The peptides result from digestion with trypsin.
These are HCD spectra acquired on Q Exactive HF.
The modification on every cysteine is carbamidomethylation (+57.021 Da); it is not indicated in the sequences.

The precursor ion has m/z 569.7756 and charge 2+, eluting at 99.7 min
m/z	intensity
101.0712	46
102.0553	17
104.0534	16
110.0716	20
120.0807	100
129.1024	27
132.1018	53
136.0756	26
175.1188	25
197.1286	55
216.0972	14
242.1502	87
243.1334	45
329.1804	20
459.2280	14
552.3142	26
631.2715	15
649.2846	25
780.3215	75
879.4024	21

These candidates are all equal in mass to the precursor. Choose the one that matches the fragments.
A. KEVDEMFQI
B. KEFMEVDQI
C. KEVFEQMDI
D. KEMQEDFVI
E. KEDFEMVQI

Answer: E

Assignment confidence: 99%
Annotation: y1 132.1018, b5 649.2846, b6 780.3215, b7 879.4024, y2-H2O 242.1502, y2-NH3 243.1334, b5-H2O 631.2715, imm. Q 101.0712, imm. E 102.0553, imm. M 104.0534, imm. F 120.0807